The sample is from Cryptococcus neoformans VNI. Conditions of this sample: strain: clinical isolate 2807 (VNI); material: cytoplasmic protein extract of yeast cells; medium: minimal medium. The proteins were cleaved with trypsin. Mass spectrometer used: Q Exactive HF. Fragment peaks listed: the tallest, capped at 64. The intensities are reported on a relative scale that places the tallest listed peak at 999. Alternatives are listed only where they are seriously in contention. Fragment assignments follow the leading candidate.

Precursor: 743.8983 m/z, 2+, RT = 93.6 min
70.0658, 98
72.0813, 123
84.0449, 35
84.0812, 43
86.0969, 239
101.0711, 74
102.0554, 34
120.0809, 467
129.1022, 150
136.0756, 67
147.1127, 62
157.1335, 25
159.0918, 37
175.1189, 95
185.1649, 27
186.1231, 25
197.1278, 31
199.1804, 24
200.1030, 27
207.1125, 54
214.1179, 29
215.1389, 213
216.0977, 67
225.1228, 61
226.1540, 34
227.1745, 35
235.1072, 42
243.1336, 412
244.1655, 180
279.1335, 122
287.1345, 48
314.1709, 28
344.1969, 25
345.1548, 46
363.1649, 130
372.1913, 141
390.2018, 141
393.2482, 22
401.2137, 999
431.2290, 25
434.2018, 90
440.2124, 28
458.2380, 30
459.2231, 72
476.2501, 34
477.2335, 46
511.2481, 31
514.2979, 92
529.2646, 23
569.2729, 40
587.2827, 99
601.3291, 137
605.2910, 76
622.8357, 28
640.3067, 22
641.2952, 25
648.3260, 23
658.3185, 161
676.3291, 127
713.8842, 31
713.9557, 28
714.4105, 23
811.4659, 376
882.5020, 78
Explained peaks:
ion	m/z
y1 +R	175.1189
y3 +PE	401.2137
y4 +I	514.2979
y5 +S	601.3291
y6 +I	714.4105
y7 +P	811.4659
y8 +A	882.5020
y11(2+) +FSQ	622.8357
b2 +EL	243.1336
b3 +F	390.2018
b4 +S	477.2335
b5 +Q	605.2910
b6 +A	676.3291
y2-17	287.1345
b2-18	225.1228
b3-18	372.1913
b4-18	459.2231
b5-18	587.2827
b6-18	658.3185
a1	102.0554
a2	215.1389
int QA	200.1030
int FS-28	207.1125
int SQ	216.0977
int FS	235.1072
int FSQ-18	345.1548
int FSQ	363.1649
int FSQA	434.2018
int LFSQ	476.2501
imm. P	70.0658
imm. E-18	84.0449
imm. L/I	86.0969
imm. Q	101.0711
imm. F	120.0809
First choice: ELFSQAPISIPER (confidence 99%)
Calculated mass: 1485.7827 Da; Precursor mass error: -0.5 ppm; Matched intensity: 78%; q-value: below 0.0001; Protein: (2E,6E)-farnesyl diphosphate synthase (CNAG_02084, J9VSY8); Organism: Cryptococcus neoformans; Measured neutral mass: 1485.782 Da